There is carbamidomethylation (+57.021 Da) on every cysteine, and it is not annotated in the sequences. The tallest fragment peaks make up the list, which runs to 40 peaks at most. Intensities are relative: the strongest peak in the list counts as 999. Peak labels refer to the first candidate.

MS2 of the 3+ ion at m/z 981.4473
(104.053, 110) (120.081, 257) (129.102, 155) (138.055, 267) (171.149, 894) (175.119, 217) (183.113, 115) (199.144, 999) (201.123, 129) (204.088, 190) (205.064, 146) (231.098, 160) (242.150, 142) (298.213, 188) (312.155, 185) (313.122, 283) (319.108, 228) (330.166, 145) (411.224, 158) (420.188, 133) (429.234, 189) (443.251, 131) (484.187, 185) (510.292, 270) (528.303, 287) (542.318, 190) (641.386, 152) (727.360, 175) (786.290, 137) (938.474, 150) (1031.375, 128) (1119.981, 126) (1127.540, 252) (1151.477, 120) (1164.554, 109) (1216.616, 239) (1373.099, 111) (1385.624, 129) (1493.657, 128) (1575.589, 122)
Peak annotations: 104.053 (imm(M)), 120.081 (imm(F)), 171.149 (a2), 183.113 (int(VT-18)), 199.144 (b2), 201.123 (int(VT)), 205.064 (int(GM(ox))), 231.098 (int(TE)), 298.213 (b3), 312.155 (int(VTE-18)), 313.122 (y2), 319.108 (int(GGGM(ox))), 330.166 (int(VTE)), 420.188 (y5-64), 429.234 (int(VVTE)), 443.251 (int(VTEI)), 484.187 (y5), 510.292 (b5-18), 528.303 (b5), 641.386 (b6), 727.360 (int(PKEEKD)), 786.290 (y9), 1031.375 (y12), 1127.540 (b23-17(2+)), 1151.477 (y24(2+)), 1164.554 (b24(2+)), 1575.589 (y18)
Assignment: VVVTEIPKEEKDPGMGAMGGMGGGMGGGM(ox)F
Confidence in the match: 90%
Modified residues: oxidation on M29 | Calculated monoisotopic mass: 2941.3152 Da | Precursor error: +1.6 ppm | Matched intensity: 74% | Bonds covered: 10 of 29 | Species: Homo sapiens | Observed mass: 2941.320 Da

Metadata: The sample is from Homo sapiens. Conditions of this sample: material: kidney tissue; method: LC-MS/MS, Q Exactive HF. Ions fragmented via HCD.